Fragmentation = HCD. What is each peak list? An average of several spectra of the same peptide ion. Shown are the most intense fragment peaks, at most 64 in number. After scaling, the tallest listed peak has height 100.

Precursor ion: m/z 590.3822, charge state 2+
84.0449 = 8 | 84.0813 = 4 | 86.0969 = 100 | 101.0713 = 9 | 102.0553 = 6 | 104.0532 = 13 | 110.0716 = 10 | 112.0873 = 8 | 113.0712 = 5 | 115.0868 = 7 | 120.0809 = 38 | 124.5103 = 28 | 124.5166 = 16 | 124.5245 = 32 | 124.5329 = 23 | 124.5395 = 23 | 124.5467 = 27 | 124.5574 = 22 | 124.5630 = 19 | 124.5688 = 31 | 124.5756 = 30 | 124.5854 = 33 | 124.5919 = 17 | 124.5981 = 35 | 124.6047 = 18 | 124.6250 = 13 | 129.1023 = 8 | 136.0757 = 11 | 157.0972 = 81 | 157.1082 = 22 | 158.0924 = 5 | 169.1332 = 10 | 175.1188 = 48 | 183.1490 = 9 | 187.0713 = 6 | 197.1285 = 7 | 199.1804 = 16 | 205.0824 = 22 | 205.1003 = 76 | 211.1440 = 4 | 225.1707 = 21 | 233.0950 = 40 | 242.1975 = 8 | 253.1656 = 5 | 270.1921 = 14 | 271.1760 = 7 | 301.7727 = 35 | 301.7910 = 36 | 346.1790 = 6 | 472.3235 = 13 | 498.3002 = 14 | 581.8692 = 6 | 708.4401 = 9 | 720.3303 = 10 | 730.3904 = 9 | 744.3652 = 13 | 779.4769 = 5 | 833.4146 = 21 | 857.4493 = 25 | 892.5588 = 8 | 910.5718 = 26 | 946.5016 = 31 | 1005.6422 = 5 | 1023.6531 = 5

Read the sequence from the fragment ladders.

Precursor m/z 590.3822 at 2+ works out to 1178.750 Da neutral mass.

y series, reading in from the C-terminus, initial value water plus a proton (19.018):
y1 175.1188: +156.1010 = R
y ion 472.3235: +297.2047 = a gap of unknown composition
y ion 910.5718: +438.2483 = a gap of unknown composition
y ion 1023.6531: +113.0813 = L/I
MH+ - last y ion: 156.10 = R

b ions, from the N-terminus, starting at a proton (1.007):
b2 270.1921: +269.1848 = a gap that may be L/I + R (this step gives no order)
b ion 708.4401: +438.2480 = a gap of unknown composition
b ion 779.4769: +71.0368 = A
b ion 892.5588: +113.0819 = L/I
b ion 1005.6422: +113.0834 = L/I
Subtracting water and the last b ion from MH+: 156.10 = R

Result: RL<gap 438.2480>ALLR, incomplete where a mass is shown. Each L may be isoleucine.

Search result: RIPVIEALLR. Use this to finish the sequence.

Gap 438.2480 -> PVIE (438.248)
Its calculated mass is 1178.750 Da, and the precursor gives 1178.750.

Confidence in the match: 0.99
What each peak is:
175.1188: y1
472.3235: y4
910.5718: y8
1023.6531: y9
270.1921: b2
708.4401: b6
779.4769: b7
892.5588: b8
1005.6422: b9
157.1082: y1-H2O
158.0924: y1-NH3
271.1760: y2-NH3
253.1656: b2-NH3
242.1975: a2
581.8692: prec-NH3++
84.0449: immonium E-H2O
86.0969: immonium L/I
102.0553: immonium E
112.0873: immonium R-NH3